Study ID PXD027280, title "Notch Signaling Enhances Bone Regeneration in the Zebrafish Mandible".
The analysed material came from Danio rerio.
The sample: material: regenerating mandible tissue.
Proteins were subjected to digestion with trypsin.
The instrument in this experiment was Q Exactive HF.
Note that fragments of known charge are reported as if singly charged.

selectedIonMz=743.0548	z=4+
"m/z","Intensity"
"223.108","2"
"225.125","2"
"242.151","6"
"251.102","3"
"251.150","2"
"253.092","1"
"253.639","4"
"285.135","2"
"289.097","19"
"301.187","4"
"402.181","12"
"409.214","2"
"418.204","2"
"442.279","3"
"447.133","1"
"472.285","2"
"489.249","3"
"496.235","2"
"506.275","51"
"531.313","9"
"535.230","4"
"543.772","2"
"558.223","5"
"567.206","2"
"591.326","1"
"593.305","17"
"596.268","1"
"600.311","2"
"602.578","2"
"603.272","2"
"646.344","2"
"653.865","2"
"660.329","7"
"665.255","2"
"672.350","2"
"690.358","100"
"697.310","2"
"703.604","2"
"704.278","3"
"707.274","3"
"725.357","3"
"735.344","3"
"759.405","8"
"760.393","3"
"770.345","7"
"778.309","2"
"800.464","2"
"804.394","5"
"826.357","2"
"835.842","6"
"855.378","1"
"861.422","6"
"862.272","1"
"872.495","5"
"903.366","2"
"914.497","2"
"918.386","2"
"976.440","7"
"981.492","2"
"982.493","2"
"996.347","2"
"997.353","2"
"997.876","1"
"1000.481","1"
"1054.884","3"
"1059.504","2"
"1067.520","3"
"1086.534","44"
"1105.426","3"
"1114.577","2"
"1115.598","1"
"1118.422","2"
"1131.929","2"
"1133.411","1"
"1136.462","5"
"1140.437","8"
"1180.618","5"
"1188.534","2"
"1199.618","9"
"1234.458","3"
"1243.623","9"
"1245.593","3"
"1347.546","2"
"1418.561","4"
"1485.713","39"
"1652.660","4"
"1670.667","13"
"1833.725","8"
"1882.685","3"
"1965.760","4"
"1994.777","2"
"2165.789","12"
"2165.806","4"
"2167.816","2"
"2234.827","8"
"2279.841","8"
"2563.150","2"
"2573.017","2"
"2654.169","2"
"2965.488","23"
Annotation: y3 409.21, y4 506.28, y4++ 253.64, y5 593.31, y6 690.36, y7 804.39, y8 861.42, y9 976.44, y10 1136.46, b2 251.10, b4 535.23, b6 707.27, b8 996.35, b9 1133.41, b9++ 567.21, b10 1234.46, b11 1347.55, b12 1418.56, b13++ 778.31, b14 1670.67, b14++ 835.84, b15 1833.73, b16+++ 665.26, b17++ 1054.88, b17+++ 703.60, b18 2165.81, b19 2279.84, b19++ 1140.44, y4-NH3 489.25, y6-H2O 672.35, b14-H2O 1652.66, b19-NH3++ 1131.93, a2 223.11, HD internal 253.09, FH internal 285.14, b8 iso1 997.35
Sequences that fit:
1. YSFHGDC[+57.0215]EHTLAHDYC[+57.0215]DGNPSPSFR, 0.99
PTMs: carbamidomethylation on C7 and carbamidomethylation on C16; Theoretical neutral mass: 2968.1929 Da; Explained intensity: 47%; Protein: Mucin 5.1, oligomeric mucus/gel-forming (muc5.1, X1WBL9); Location: 894-918; Species: Danio rerio; Measured neutral mass: 2968.190 Da